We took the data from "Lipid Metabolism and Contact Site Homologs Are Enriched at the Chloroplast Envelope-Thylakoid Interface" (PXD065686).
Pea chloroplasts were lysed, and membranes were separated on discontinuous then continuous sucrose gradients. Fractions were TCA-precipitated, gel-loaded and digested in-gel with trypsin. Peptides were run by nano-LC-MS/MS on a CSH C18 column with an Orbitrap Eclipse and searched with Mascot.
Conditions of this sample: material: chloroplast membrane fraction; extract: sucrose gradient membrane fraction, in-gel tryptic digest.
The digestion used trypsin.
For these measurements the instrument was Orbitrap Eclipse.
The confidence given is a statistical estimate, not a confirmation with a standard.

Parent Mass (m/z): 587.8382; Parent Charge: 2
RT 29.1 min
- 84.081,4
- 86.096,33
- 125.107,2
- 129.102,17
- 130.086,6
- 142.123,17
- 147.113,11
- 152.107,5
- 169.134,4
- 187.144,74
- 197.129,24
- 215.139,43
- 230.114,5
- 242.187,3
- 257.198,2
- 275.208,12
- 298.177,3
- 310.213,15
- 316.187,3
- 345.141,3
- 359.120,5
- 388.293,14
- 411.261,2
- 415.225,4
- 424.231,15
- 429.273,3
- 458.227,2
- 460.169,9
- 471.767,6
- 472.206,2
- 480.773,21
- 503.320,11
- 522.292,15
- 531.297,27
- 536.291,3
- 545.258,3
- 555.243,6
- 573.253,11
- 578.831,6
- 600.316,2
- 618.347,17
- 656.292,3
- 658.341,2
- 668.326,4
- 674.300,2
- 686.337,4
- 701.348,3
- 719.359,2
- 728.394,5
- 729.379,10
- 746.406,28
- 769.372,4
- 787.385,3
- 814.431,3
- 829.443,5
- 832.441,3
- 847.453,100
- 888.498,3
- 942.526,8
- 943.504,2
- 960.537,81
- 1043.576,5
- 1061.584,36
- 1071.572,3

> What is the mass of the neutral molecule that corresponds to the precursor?
1173.662 Da, the result of (m/z minus 1.00728) times 2.

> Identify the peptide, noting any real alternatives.
ITLTQDDLKK
Chance of being right: 99%

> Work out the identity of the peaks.
m/z 84.081: immonium K-17
m/z 86.096: immonium L/I
m/z 129.102: y1-18
m/z 130.086: y1-17
m/z 147.113: y1
m/z 187.144: a2
m/z 197.129: b2-18
m/z 215.139: b2
m/z 230.114: internal-TQ
m/z 242.187: internal-LK
m/z 257.198: y2-18
m/z 275.208: y2
m/z 298.177: internal-TLT-18
m/z 310.213: b3-18
m/z 316.187: internal-TLT
m/z 345.141: internal-TQD
m/z 359.120: internal-QDD
m/z 388.293: y3
m/z 411.261: b4-18
m/z 415.225: y7-18^2+
m/z 424.231: y7^2+
m/z 429.273: b4
m/z 458.227: internal-LTQD
m/z 460.169: internal-TQDD
m/z 471.767: y8-18^2+
m/z 472.206: internal-QDDL
m/z 480.773: y8^2+
m/z 503.320: y4
m/z 522.292: y9-18^2+
m/z 531.297: y9^2+
m/z 578.831: prec-18^2+
m/z 618.347: y5
m/z 728.394: y6-18
m/z 729.379: y6-17
m/z 746.406: y6
m/z 769.372: b7-18
m/z 787.385: b7
m/z 829.443: y7-18
m/z 847.453: y7
m/z 942.526: y8-18
m/z 943.504: y8-17
m/z 960.537: y8
m/z 1043.576: y9-18
m/z 1061.584: y9